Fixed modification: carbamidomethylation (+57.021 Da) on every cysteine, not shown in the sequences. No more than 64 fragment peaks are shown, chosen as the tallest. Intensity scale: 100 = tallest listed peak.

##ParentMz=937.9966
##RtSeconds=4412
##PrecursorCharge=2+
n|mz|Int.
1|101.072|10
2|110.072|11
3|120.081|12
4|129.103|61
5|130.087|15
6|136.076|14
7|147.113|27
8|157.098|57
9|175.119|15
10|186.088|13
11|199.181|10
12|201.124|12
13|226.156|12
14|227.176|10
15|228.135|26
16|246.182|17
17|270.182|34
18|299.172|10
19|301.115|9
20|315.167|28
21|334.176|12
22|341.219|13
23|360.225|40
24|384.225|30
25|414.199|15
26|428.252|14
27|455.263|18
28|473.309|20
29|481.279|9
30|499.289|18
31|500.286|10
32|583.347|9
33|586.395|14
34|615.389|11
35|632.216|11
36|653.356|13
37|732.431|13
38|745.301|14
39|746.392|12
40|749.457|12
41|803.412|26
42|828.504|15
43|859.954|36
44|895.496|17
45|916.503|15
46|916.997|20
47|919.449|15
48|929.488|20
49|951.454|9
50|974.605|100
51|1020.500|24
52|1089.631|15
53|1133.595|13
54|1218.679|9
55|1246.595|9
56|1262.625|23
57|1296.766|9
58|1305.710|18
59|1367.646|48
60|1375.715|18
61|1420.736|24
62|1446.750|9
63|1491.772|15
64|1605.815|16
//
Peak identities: y1 = 147.113 | y2 = 246.182 | y3 = 360.225 | y4 = 473.309 | y5 = 586.395 | y6 = 749.457 | y8 = 974.605 | y9 = 1089.631 | y10 = 1218.679 | y11 = 1305.710 | y11(2+) = 653.356 | y12 = 1420.736 | y13 = 1491.772 | y13(2+) = 746.392 | y14 = 1605.815 | y14(2+) = 803.412 | y15(2+) = 859.954 | b1 = 157.098 | b2 = 270.182 | b3 = 384.225 | b4 = 455.263 | y1-NH3 = 130.087 | y6-NH3 = 732.431 | a1 = 129.103 | precursor-NH3(2+) = 929.488 | internal NA = 186.088 | internal II-CO = 199.181 | internal PK = 226.156 | internal II = 227.176 | internal IN = 228.135 | internal INA = 299.172 | internal NAD = 301.115 | internal IIN = 341.219 | internal INAD = 414.199 | internal PKYII = 615.389 | imm(Y) = 136.076
Best match: [+43.0058]-IINADSEDPKYIINVK
Match confidence: 99%
Chemical formula: C83H135N21O28
Calculated monoisotopic mass: 1873.9785 Da
Error: +0.1 ppm
Explained intensity: 65%
Cleavages seen: 14 of 15
Protein's organism: Homo sapiens

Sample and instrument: Sample: Homo sapiens. Conditions of this sample: material: bladder tissue; method: LC-MS/MS, Q Exactive HF. Protein cleavage by trypsin. Fragmentation | HCD.